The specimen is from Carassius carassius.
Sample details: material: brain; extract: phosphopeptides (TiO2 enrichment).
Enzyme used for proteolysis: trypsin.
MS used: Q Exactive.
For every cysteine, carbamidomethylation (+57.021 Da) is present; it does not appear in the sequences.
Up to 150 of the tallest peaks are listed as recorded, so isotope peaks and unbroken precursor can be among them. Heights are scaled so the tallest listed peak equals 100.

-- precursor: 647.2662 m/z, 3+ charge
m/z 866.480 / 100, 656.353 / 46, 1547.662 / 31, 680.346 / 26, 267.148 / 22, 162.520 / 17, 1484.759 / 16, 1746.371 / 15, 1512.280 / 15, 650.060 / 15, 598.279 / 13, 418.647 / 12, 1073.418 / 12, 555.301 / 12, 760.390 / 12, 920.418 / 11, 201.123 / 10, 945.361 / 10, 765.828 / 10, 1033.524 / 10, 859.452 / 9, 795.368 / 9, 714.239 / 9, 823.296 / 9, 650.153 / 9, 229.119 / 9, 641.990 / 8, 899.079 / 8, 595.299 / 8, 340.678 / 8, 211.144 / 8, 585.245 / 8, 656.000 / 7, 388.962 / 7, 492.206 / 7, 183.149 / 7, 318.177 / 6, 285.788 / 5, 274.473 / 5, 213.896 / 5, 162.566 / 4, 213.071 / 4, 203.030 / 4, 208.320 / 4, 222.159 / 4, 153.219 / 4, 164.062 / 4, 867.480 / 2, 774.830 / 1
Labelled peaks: y14-H3PO4 at 1547.662, y6 at 680.346, a2 at 267.148, y7 at 795.368, y6++ at 340.678, y3 at 318.177
Candidate sequences:
- FFDENES(ph)PVDPQHGNK - 0.90
Modifications: phosphorylation on S7
Molecular formula: C81H115N22O32P
Calculated monoisotopic mass: 1938.7785 Da
Precursor error: -0.9 ppm
Explained intensity: 17%
Bond coverage: 3 of 15
Observed mass: 1938.777 Da
Residues the ladder does not order: F1-V9, P11-H13, G14-K16